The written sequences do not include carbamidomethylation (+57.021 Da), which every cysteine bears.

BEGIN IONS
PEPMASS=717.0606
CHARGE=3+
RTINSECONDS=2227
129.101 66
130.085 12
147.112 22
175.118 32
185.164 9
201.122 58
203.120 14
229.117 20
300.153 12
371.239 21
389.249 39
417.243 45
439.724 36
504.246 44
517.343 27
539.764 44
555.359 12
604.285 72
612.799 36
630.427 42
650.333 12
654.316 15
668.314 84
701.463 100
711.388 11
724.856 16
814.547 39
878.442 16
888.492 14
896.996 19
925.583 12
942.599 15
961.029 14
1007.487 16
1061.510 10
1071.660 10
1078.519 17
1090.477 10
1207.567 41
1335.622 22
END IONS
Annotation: [(147.112, "y(1) +K"), (389.249, "y(4) +GGK"), (517.343, "y(5) +K"), (630.427, "y(6) +L"), (701.463, "y(7) +A"), (814.547, "y(8) +L"), (942.599, "y(9) +Q"), (896.996, "y(16)(2+)"), (961.029, "y(17)(2+) +Q"), (229.117, "b(2) +DL"), (650.333, "b(5) +QHR"), (878.442, "b(7) +LD"), (439.724, "b(7)(2+)"), (1007.487, "b(8) +E"), (504.246, "b(8)(2+)"), (1078.519, "b(9) +A"), (539.764, "b(9)(2+)"), (1207.567, "b(10) +E"), (604.285, "b(10)(2+)"), (1335.622, "b(11) +Q"), (668.314, "b(11)(2+)"), (724.856, "b(12)(2+) +L"), (129.101, "y(1)-H2O"), (130.085, "y(1)-NH3"), (371.239, "y(4)-H2O"), (925.583, "y(9)-NH3"), (888.492, "y(16)-NH3(2+)"), (201.122, "a(2)"), (711.388, "precursor-NH3(3+)")]
Best hit: DLQHRLDEAEQLALKGGKK
Match probability: 0.50
Also possible: DLQHRLDEAEQIALKGGKK (0.50)
Neutral mass: 2148.160 Da

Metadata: The sample is from Homo sapiens. The proteins had been digested by trypsin. MS2 fragmentation method: HCD.